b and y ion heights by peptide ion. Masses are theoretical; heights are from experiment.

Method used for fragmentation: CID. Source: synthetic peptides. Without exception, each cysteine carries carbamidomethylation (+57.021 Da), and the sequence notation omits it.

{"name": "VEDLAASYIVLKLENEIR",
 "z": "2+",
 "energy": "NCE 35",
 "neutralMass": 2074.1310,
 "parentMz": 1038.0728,
 "peaks": [[288.203, 1.0, "y2+"], [344.145, 5.6, "b3+"], [417.246, 3.6, "y3+"], [457.229, 3.0, "b4+"], [528.266, 4.9, "b5+"], [531.289, 25.9, "y4+"], [557.335, 1.0, "y9++"], [599.304, 6.4, "b6+"], [613.877, 1.6, "y10++"], [660.331, 37.2, "y5+"], [686.336, 3.5, "b7+"], [695.409, 2.9, "y11++"], [708.411, 0.2, "b13++"], [738.925, 11.7, "y12++"], [772.932, 1.5, "b14++"], [773.415, 100.0, "y6+"], [774.443, 51.7, "y13++"], [829.954, 0.8, "b15++"], [849.399, 13.3, "b8+"], [866.504, 26.4, "y15++"], [894.475, 1.5, "b16++"], [901.510, 93.9, "y7+"], [962.483, 18.2, "b9+"], [988.539, 8.8, "y17++"], [1014.594, 92.9, "y8+"], [1061.551, 11.9, "b10+"], [1113.663, 97.4, "y9+"], [1174.635, 10.8, "b11+"], [1226.747, 74.7, "y10+"], [1302.730, 2.9, "b12+"], [1389.810, 48.6, "y11+"], [1415.814, 17.1, "b13+"], [1476.842, 63.6, "y12+"], [1544.857, 12.4, "b14+"], [1547.879, 41.3, "y13+"], [1618.916, 17.7, "y14+"], [1658.900, 2.1, "b15+"], [1732.000, 0.7, "y15+"], [1787.943, 6.9, "b16+"], [1847.027, 1.6, "y16+"], [1901.027, 3.5, "b17+"], [1976.070, 0.3, "y17+"]]}

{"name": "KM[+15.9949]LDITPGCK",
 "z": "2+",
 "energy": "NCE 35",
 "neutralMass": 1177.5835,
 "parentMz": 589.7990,
 "peaks": [[276.138, 12.4, "b2+"], [281.636, 0.7, "y5++"], [307.143, 7.3, "y2+"], [364.165, 4.3, "y3+"], [389.222, 3.8, "b3+"], [408.220, 3.8, "b7++"], [452.234, 3.3, "y8++"], [461.218, 100.0, "y4+"], [504.249, 18.8, "b4+"], [516.746, 2.4, "b9++"], [525.752, 10.4, "y9++"], [562.265, 31.3, "y5+"], [617.333, 13.0, "b5+"], [675.349, 40.1, "y6+"], [718.380, 45.2, "b6+"], [790.376, 32.9, "y7+"], [815.433, 0.7, "b7+"], [872.455, 3.7, "b8+"], [903.460, 43.9, "y8+"], [1032.485, 9.3, "b9+"], [1050.496, 79.8, "y9+"]]}

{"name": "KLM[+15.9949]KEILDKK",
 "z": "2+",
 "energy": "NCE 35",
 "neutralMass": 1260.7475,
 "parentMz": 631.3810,
 "peaks": [[242.186, 2.9, "b2+"], [275.208, 49.7, "y2+"], [373.226, 0.7, "y6++"], [389.222, 2.9, "b3+"], [390.235, 3.1, "y3+"], [436.767, 1.6, "b7++"], [437.274, 2.8, "y7++"], [494.281, 7.4, "b8++"], [503.319, 7.2, "y4+"], [558.328, 81.4, "b9++"], [567.334, 60.3, "y9++"], [616.403, 38.3, "y5+"], [646.359, 1.2, "b5+"], [745.445, 11.7, "y6+"], [759.443, 4.3, "b6+"], [872.527, 8.2, "b7+"], [873.540, 8.5, "y7+"], [987.554, 100.0, "b8+"], [1020.576, 1.4, "y8+"], [1115.649, 7.0, "b9+"], [1133.660, 9.3, "y9+"]]}

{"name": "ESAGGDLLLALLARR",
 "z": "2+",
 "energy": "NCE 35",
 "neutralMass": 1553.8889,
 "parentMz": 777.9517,
 "peaks": [[288.119, 0.1, "b3+"], [331.220, 0.8, "y2+"], [345.140, 0.1, "b4+"], [402.162, 1.8, "b5+"], [402.257, 1.8, "y3+"], [406.777, 1.6, "y7++"], [463.319, 3.1, "y8++"], [515.341, 2.0, "y4+"], [517.189, 1.1, "b6+"], [519.861, 100.0, "y9++"], [577.374, 3.7, "y10++"], [605.885, 2.1, "y11++"], [628.425, 3.3, "y5+"], [630.273, 1.9, "b7+"], [634.396, 5.1, "y12++"], [669.914, 7.5, "y13++"], [699.462, 4.9, "y6+"], [713.430, 60.2, "y14++"], [743.357, 2.0, "b8+"], [812.547, 4.3, "y7+"], [856.441, 1.2, "b9+"], [925.631, 2.0, "y8+"], [927.478, 1.6, "b10+"], [1038.715, 2.1, "y9+"], [1040.562, 1.0, "b11+"], [1153.646, 0.8, "b12+"], [1153.742, 0.8, "y10+"], [1210.763, 0.2, "y11+"], [1224.683, 0.3, "b13+"], [1267.784, 0.6, "y12+"], [1338.822, 0.2, "y13+"], [1380.785, 10.5, "b14+"], [1425.854, 0.2, "y14+"]]}

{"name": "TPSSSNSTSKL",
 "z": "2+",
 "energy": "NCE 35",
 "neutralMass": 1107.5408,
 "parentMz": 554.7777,
 "peaks": [[199.108, 20.6, "b2+"], [260.197, 8.6, "y2+"], [268.158, 2.7, "y5++"], [286.140, 3.5, "b3+"], [325.179, 0.2, "y6++"], [347.229, 8.9, "y3+"], [368.695, 1.1, "y7++"], [373.172, 4.5, "b4+"], [412.211, 0.6, "y8++"], [448.277, 10.9, "y4+"], [455.727, 13.1, "y9++"], [460.204, 2.8, "b5+"], [489.230, 10.2, "b10++"], [504.254, 100.0, "y10++"], [535.309, 10.1, "y5+"], [574.247, 3.3, "b6+"], [649.352, 12.5, "y6+"], [661.279, 4.0, "b7+"], [736.384, 24.2, "y7+"], [762.326, 5.6, "b8+"], [823.416, 22.9, "y8+"], [849.358, 16.4, "b9+"], [910.448, 57.4, "y9+"], [977.453, 6.8, "b10+"], [1007.500, 3.5, "y10+"]]}

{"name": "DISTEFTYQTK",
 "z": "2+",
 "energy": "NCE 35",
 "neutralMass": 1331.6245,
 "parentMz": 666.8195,
 "peaks": [[229.118, 23.2, "b2+"], [248.160, 10.1, "y2+"], [316.150, 9.9, "b3+"], [376.219, 13.3, "y3+"], [394.203, 0.6, "y6++"], [417.198, 2.3, "b4+"], [509.248, 3.0, "y8++"], [539.282, 42.4, "y4+"], [546.241, 24.4, "b5+"], [552.764, 43.1, "y9++"], [609.306, 21.6, "y10++"], [640.330, 58.0, "y5+"], [693.309, 14.2, "b6+"], [787.398, 91.7, "y6+"], [794.357, 21.6, "b7+"], [916.441, 37.7, "y7+"], [957.420, 11.0, "b8+"], [1017.489, 29.6, "y8+"], [1085.479, 15.2, "b9+"], [1104.521, 100.0, "y9+"], [1186.526, 16.5, "b10+"], [1217.605, 0.1, "y10+"]]}

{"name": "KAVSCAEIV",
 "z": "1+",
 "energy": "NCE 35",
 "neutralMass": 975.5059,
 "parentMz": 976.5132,
 "peaks": [[299.208, 0.7, "b3+"], [360.213, 0.1, "y3+"], [386.240, 1.2, "b4+"], [431.250, 0.3, "y4+"], [546.270, 3.5, "b5+"], [591.281, 0.7, "y5+"], [617.308, 8.7, "b6+"], [678.313, 1.1, "y6+"], [746.350, 29.7, "b7+"], [777.381, 0.9, "y7+"], [848.418, 1.1, "y8+"], [859.434, 100.0, "b8+"]]}

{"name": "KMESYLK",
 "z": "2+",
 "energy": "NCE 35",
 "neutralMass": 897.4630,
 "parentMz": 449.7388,
 "peaks": [[147.113, 8.3, "y1+"], [260.143, 4.3, "b2+"], [260.197, 4.3, "y2+"], [376.686, 0.3, "b6++"], [385.691, 1.1, "y6++"], [389.185, 3.0, "b3+"], [423.260, 1.1, "y3+"], [476.217, 0.7, "b4+"], [510.292, 9.5, "y4+"], [639.281, 37.1, "b5+"], [639.335, 37.1, "y5+"], [752.365, 26.5, "b6+"], [770.375, 100.0, "y6+"]]}

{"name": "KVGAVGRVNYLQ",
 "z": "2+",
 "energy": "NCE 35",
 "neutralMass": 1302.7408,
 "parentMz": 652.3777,
 "peaks": [[228.171, 3.3, "b2+"], [260.160, 5.3, "y2+"], [285.192, 1.3, "b3+"], [334.714, 0.1, "b7++"], [356.229, 2.5, "b4+"], [384.248, 1.1, "b8++"], [423.224, 2.1, "y3+"], [425.233, 0.1, "y7++"], [441.269, 3.0, "b9++"], [455.298, 5.8, "b5+"], [510.285, 0.6, "y9++"], [512.319, 1.2, "b6+"], [522.801, 12.8, "b10++"], [537.267, 1.5, "y4+"], [579.343, 100.0, "b11++"], [588.330, 6.9, "y11++"], [636.335, 1.2, "y5+"], [668.420, 3.9, "b7+"], [767.489, 6.6, "b8+"], [792.436, 1.6, "y6+"], [849.458, 31.2, "y7+"], [881.532, 8.7, "b9+"], [948.526, 17.9, "y8+"], [1019.563, 4.3, "y9+"], [1044.595, 11.0, "b10+"], [1076.585, 51.0, "y10+"], [1157.679, 24.7, "b11+"], [1175.653, 26.5, "y11+"]]}